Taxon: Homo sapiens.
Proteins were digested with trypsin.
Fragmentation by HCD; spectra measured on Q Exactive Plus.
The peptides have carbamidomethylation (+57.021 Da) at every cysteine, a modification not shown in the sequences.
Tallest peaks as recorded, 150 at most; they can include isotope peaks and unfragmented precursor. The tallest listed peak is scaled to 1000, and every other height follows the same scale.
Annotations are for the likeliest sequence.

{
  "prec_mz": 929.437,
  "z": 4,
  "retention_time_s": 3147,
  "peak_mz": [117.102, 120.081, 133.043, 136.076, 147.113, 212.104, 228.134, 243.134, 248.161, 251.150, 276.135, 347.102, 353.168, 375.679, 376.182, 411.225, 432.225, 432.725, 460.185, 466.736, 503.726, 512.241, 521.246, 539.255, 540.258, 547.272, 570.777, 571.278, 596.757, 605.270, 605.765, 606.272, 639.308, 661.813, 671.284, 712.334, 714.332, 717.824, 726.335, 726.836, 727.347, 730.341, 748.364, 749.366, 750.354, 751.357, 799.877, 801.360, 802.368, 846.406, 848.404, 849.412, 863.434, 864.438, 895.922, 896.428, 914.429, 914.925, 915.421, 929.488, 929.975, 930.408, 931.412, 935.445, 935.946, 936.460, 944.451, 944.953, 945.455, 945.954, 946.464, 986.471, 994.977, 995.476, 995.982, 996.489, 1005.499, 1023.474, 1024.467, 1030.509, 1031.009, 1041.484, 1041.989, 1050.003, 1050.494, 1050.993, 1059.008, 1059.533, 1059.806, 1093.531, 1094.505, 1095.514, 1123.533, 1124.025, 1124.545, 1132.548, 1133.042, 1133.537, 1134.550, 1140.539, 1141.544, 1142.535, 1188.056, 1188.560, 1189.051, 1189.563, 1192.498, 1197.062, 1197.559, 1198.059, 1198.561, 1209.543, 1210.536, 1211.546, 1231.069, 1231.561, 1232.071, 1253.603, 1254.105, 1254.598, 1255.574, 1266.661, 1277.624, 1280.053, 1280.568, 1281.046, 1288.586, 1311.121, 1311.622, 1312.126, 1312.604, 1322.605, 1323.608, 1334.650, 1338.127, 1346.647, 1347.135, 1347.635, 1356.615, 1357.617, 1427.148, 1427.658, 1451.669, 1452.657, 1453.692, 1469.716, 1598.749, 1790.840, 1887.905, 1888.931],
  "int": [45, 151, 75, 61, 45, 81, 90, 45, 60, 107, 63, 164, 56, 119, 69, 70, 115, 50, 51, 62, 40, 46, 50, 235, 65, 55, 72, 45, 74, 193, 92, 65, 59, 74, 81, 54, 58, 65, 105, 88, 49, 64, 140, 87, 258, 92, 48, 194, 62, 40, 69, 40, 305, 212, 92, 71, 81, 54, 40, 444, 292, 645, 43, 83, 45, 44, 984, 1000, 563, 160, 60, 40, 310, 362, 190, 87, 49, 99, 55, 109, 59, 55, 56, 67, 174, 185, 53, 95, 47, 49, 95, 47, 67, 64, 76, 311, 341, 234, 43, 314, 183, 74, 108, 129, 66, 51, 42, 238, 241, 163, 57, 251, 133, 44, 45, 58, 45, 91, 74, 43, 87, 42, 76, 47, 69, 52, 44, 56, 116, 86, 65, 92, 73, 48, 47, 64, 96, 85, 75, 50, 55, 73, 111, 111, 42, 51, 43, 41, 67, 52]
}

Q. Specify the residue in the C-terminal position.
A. K, lysine.

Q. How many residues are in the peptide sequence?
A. Its length is 33 residues.

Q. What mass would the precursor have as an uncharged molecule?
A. In daltons, 3713.719, from (m/z − 1.00728) × 4.

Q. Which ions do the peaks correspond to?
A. [(147.113, "y1 +K"), (248.161, "y2 +T"), (411.225, "y3 +Y"), (714.332, "y6 +STD"), (801.360, "y7 +S"), (1140.539, "y10 +PLE"), (570.777, "y10 2+"), (1255.574, "y11 +D"), (1356.615, "y12 +T"), (1469.716, "y13 +L"), (1790.840, "y16 +PSH"), (895.922, "y16 2+"), (1887.905, "y17 +P"), (944.451, "y17 2+"), (994.977, "y18 2+ +T"), (1059.008, "y19 2+ +Q"), (1132.548, "y20 2+ +F"), (1197.062, "y21 2+ +E"), (1253.603, "y22 2+ +I"), (1311.121, "y23 2+ +D"), (1346.647, "y24 2+ +A"), (251.150, "b2 +LH"), (539.255, "b5 +SSN"), (750.354, "b7 +PN"), (375.679, "b7 2+"), (863.434, "b8 +L"), (432.225, "b8 2+"), (1023.474, "b9 +C"), (512.241, "b9 2+"), (1094.505, "b10 +A"), (1209.543, "b11 +D"), (605.270, "b11 2+"), (1322.605, "b12 +I"), (661.813, "b12 2+"), (1451.669, "b13 +E"), (726.335, "b13 2+"), (1598.749, "b14 +F"), (799.877, "b14 2+"), (914.429, "b16 2+ +QT"), (1123.533, "b20 2+"), (1452.657, "y13-NH3"), (935.445, "y17-H2O 2+"), (986.471, "y18-NH3 2+"), (1050.003, "y19-H2O 2+"), (1050.494, "y19-NH3 2+"), (1188.056, "y21-H2O 2+"), (1338.127, "y24-NH3 2+"), (521.246, "b5-H2O"), (846.406, "b8-NH3"), (503.726, "b9-NH3 2+"), (1192.498, "b11-NH3"), (596.757, "b11-NH3 2+"), (717.824, "b13-NH3 2+"), (995.476, "a9"), (212.104, "int NP"), (228.134, "int NL"), (243.134, "int IE"), (276.135, "int FQ"), (347.102, "int CAD"), (460.185, "int LCAD"), (671.284, "int PNLCAD"), (120.081, "immonium F"), (133.043, "immonium C(cam)"), (136.076, "immonium Y"), (376.182, "b7 2+ iso1"), (432.725, "b8 2+ iso1"), (540.258, "b5 iso1"), (571.278, "y10 2+ iso1"), (726.836, "b13 2+ iso1"), (751.357, "b7 iso1"), (802.368, "y7 iso1"), (864.438, "b8 iso1"), (896.428, "y16 2+ iso1"), (914.925, "b16 2+ iso1"), (915.421, "b16 2+ iso2"), (935.946, "y17-H2O 2+ iso1"), (944.953, "y17 2+ iso1"), (945.455, "y17 2+ iso2"), (945.954, "y17 2+ iso3"), (1050.993, "y19-NH3 2+ iso1"), (1095.514, "b10 iso1"), (1124.025, "b20 2+ iso1"), (1133.042, "y20 2+ iso1"), (1133.537, "y20 2+ iso2"), (1141.544, "y10 iso1"), (1188.560, "y21-H2O 2+ iso1"), (1197.559, "y21 2+ iso1"), (1198.059, "y21 2+ iso2"), (1198.561, "y21 2+ iso3"), (1210.536, "b11 iso1"), (1211.546, "b11 iso2"), (1254.105, "y22 2+ iso1"), (1254.598, "y22 2+ iso2"), (1311.622, "y23 2+ iso1"), (1312.126, "y23 2+ iso2"), (1323.608, "b12 iso1"), (1357.617, "y12 iso1")]

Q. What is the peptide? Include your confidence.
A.
* LHSSNPNLCADIEFQTPPSHLTDPLESSTDYTK [very strong]